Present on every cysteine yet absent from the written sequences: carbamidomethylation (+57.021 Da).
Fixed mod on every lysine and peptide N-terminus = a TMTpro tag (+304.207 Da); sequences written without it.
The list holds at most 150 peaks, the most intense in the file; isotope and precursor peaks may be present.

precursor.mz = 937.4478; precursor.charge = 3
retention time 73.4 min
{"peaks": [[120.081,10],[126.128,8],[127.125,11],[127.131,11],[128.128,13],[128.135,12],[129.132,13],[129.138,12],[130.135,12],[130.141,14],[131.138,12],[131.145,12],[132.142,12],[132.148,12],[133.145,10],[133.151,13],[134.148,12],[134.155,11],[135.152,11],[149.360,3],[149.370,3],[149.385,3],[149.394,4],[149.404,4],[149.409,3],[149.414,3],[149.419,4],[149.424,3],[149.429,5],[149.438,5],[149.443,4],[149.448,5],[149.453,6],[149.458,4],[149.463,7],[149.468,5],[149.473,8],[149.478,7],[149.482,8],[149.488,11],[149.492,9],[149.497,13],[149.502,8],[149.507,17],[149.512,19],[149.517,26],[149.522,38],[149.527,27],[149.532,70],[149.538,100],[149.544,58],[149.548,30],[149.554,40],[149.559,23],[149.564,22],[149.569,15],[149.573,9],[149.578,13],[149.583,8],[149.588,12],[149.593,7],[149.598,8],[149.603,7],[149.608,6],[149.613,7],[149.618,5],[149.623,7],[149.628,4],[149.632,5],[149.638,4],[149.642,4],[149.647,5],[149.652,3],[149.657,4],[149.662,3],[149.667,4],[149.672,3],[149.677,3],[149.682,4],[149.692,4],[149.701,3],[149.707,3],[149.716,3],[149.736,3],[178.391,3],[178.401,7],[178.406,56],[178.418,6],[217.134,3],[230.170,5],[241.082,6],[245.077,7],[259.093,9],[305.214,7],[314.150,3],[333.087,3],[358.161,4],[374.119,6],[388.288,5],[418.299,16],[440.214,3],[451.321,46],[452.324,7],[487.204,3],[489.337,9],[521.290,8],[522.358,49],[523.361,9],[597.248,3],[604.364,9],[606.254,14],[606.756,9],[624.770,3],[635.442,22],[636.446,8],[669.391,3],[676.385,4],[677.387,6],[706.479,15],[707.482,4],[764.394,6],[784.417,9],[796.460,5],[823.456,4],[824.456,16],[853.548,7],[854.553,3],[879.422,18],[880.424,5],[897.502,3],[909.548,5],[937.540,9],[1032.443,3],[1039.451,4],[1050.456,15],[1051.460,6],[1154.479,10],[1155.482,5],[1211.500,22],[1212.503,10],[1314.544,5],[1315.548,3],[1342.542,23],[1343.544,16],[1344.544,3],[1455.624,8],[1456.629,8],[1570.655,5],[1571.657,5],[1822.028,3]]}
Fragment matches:
mz,ion
451.321,y1
522.358,y2
635.442,y3
706.479,y4
853.548,y5
418.299,b1
489.337,b2
604.364,b3
764.394,b4
879.422,b5
1039.451,b6
1154.479,b7
1211.500,b8
1342.542,b9
1455.624,b10
1570.655,b11
1314.544,a9
333.087,CDG internal
358.161,LDE internal
374.119,DEE internal
487.204,LDEE internal
120.081,F immonium
305.214,cleaved tag
126.128,tag reporter
127.125,tag reporter
127.131,tag reporter
128.128,tag reporter
128.135,tag reporter
129.132,tag reporter
129.138,tag reporter
130.135,tag reporter
130.141,tag reporter
131.138,tag reporter
131.145,tag reporter
132.142,tag reporter
132.148,tag reporter
133.145,tag reporter
133.151,tag reporter
134.148,tag reporter
134.155,tag reporter
135.152,tag reporter
452.324,y1 isotope
523.361,y2 isotope
636.446,y3 isotope
707.482,y4 isotope
854.553,y5 isotope
880.424,b5 isotope
1155.482,b7 isotope
1212.503,b8 isotope
1315.548,a9 isotope
1343.544,b9 isotope
1344.544,b9 2nd isotope
1456.629,b10 isotope
1571.657,b11 isotope
ID: LADCDCDGMLDEEEFALAK - very strong
Modified residues: only the fixed ones | Calculated monoisotopic mass: 2809.3106 Da | Precursor mass error: +3.9 ppm | Matched intensity: 37% | Backbone bonds with an ion: 16 of 18 | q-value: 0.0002 | Protein match: EH domain-containing protein 4 (EHD4, Q9H223) | Measured neutral mass: 2809.322 Da | Order taken from the database: none

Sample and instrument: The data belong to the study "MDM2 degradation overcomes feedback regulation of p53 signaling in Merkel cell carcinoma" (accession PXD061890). Source organism: Homo sapiens. Digestion of the proteins employed trypsin. MS2 spectra: HCD, acquired on Orbitrap Fusion Lumos.